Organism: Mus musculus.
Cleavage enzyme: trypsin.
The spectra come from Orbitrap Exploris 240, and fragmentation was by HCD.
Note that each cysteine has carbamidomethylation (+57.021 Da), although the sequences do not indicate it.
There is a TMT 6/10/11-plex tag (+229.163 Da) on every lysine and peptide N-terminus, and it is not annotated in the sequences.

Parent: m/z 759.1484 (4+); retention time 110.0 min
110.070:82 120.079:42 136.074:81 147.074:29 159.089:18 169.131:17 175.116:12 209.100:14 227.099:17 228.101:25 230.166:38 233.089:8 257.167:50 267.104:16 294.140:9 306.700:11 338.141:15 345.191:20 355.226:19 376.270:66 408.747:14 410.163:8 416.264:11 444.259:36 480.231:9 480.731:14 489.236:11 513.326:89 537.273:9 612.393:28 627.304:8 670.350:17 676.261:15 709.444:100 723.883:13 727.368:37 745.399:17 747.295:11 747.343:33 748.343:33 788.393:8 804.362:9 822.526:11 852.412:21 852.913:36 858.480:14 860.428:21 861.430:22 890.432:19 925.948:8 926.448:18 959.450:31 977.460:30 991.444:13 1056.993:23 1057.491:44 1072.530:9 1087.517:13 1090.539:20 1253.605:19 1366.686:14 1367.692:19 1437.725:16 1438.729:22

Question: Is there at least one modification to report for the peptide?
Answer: No, none to report.

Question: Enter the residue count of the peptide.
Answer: Number of residues: 22.

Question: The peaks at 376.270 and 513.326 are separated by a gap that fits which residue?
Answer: A difference of 137.056 is observed; it matches histidine (H), residue mass 137.059.

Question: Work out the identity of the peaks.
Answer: 110.070 Imm-H | 120.079 Imm-F | 136.074 Imm-Y | 209.100 AH internal | 227.099 PE internal | 230.166 whole tag | 257.167 y2 2+ | 267.104 HE internal | 306.700 y3 2+ | 338.141 AHE internal | 345.191 b1 | 355.226 y4 2+ | 376.270 y1 | 410.163 FFD internal | 416.264 a2 | 444.259 b2 | 513.326 y2 | 612.393 y3 | 670.350 b4 | 709.444 y4 | 727.368 b5 | 822.526 y5 | 852.412 b13 2+ | 852.913 b13 2+ isotope | 890.432 b6 | 925.948 b14 2+ | 959.450 b7-H2O | 977.460 b7 | 1056.993 b16 2+ | 1057.491 b16 2+ isotope | 1072.530 b8-H2O | 1090.539 b8 | 1253.605 b9 | 1366.686 b10 | 1367.692 b10 isotope | 1437.725 b11 | 1438.729 b11 isotope

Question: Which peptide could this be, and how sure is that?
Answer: DVPEGYSLYLAHEFFDVLPVHK (almost certain)

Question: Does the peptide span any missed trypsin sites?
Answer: There are none.